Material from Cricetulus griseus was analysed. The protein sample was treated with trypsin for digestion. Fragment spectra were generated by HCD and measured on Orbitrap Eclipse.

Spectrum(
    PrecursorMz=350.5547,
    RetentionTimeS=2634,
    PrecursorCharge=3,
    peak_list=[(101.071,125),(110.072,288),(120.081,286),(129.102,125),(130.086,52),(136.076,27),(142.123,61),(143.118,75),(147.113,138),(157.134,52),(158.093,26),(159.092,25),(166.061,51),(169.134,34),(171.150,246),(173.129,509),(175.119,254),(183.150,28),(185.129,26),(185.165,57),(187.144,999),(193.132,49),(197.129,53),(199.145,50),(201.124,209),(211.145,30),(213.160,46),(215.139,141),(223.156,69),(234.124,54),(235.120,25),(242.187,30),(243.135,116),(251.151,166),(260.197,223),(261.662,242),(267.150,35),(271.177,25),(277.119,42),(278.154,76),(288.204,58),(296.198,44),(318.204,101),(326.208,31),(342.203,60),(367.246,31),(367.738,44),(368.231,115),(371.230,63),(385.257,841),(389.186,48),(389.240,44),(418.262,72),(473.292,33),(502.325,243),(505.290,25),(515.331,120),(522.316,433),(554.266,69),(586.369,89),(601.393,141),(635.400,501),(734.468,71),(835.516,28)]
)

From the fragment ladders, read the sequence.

For precursor m/z 350.5547 and charge 3+: neutral mass 1048.642 Da.

From the C-terminus, the y series, with water plus one proton (19.018) as its origin:
y1 175.119: +156.101 = R
y2 288.204: +113.085 = L/I
y3 385.257: +97.053 = P
y4 522.316: +137.059 = H
y5 635.400: +113.084 = L/I
y6 734.468: +99.068 = V
y7 835.516: +101.048 = T
Step from the final y ion to the whole peptide (MH+): 214.13 = possibly L/I + T (order not shown)

What the steps support is [gap 214.13]TVLHPLR; they leave the rest open. I and L are not distinguished.

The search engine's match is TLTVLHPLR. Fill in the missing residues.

Gap 214.13 -> TL (214.132)
Peptide mass: 1048.639 Da (calculated).

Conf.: 99%
Fragment annotation: 110.072 = immonium H; 158.093 = y1-NH3; 173.129 = int(TV-CO); 175.119 = y1; 183.150 = int(PL-CO); 185.165 = int(VL-CO); 187.144 = a2; 193.132 = y3++; 197.129 = b2-H2O; 201.124 = int(TV); 211.145 = int(PL); 213.160 = int(VL); 215.139 = b2; 223.156 = int(LH-CO); 235.120 = int(HP); 251.151 = int(LH); 261.662 = y4++; 271.177 = y2-NH3; 288.204 = y2; 318.204 = y5++; 367.246 = y3-H2O; 367.738 = y6++; 368.231 = y3-NH3; 385.257 = y3; 418.262 = y7++; 505.290 = y4-NH3; 522.316 = y4; 635.400 = y5; 734.468 = y6; 835.516 = y7